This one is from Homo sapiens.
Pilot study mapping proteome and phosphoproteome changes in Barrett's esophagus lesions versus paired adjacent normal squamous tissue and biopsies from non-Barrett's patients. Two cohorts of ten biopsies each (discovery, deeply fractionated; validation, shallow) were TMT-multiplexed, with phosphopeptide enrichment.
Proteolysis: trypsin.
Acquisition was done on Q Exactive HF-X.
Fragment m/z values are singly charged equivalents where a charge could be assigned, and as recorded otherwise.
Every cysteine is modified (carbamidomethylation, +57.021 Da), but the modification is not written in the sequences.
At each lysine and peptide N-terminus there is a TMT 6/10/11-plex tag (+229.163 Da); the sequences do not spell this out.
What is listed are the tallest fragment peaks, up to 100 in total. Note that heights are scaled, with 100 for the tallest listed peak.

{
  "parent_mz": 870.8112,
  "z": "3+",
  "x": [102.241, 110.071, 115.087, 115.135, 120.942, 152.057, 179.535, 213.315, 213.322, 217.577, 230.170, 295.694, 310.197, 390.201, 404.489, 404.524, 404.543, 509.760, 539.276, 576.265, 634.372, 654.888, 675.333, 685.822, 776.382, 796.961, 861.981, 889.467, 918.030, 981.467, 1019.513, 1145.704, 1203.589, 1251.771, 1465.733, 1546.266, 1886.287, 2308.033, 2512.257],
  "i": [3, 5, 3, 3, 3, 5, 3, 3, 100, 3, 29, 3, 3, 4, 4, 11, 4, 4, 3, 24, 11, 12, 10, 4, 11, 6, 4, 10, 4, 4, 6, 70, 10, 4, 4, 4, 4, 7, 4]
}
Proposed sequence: CADVTLEGQVYPGKGGGSK (confidence 99%)
Modifications: only the fixed ones; Calculated monoisotopic mass: 2609.4092 Da; Share of listed intensity explained: 50%; Organism: Homo sapiens
Fragment matches: y5 = 634.372, y8 = 1145.704, y9 2+ = 654.888, y12 2+ = 796.961, y14 2+ = 918.030, b1 = 390.201, b3 = 576.265, b4 = 675.333, b5 = 776.382, b6 = 889.467, b9 = 1203.589, b11 = 1465.733, cleaved tag = 230.170